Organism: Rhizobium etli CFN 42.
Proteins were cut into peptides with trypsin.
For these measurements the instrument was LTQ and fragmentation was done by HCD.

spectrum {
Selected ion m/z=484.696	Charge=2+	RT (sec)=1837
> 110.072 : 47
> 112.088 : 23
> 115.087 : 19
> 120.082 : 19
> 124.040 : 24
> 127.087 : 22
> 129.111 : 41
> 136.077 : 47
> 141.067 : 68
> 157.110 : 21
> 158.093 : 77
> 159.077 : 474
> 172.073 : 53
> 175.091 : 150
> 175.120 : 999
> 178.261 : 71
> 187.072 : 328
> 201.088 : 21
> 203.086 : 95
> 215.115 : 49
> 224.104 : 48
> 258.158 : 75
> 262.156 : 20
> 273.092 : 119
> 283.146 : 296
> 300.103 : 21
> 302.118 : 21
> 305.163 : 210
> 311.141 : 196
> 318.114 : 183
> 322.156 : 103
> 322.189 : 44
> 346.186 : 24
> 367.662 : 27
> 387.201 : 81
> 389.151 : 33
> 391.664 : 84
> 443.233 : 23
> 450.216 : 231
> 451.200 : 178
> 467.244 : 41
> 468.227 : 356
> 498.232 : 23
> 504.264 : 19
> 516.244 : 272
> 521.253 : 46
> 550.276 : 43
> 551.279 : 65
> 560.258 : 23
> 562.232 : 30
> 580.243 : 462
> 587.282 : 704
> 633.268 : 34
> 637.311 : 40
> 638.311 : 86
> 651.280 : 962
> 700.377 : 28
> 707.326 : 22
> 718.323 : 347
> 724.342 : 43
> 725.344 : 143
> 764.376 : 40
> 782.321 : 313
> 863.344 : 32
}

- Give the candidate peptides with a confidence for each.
  DAMAEEM(ox)R
Chance of being right: 0.99

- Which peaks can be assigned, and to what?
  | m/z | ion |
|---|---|
| 112.088 | Imm-R-NH3 |
| 157.110 | y1-H2O+ |
| 158.093 | y1-NH3+ |
| 159.077 | a2+ |
| 175.091 | internal AM-CO |
| 175.120 | y1+ |
| 187.072 | b2+ |
| 201.088 | internal AE |
| 203.086 | internal AM |
| 258.158 | y2-CH4SO+ |
| 300.103 | b3-H2O+ |
| 318.114 | b3+ |
| 322.156 | y2+ |
| 387.201 | y3-CH4SO+ |
| 389.151 | b4+ |
| 391.664 | y6++ |
| 451.200 | y3+ |
| 516.244 | y4-CH4SO+ |
| 562.232 | y4-H2O+ |
| 580.243 | y4+ |
| 587.282 | y5-CH4SO+ |
| 633.268 | y5-H2O+ |
| 651.280 | y5+ |
| 718.323 | y6-CH4SO+ |
| 782.321 | y6+ |

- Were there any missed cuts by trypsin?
  Count: 0.

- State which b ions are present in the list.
  b2, b3 and b4.

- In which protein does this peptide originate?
  Pyruvate dehydrogenase E1 component subunit beta (pdhA2, Q2K8W6), residues 150 to 157.

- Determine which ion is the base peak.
  m/z 175.120: y1+, the last residue (R), charge 1+.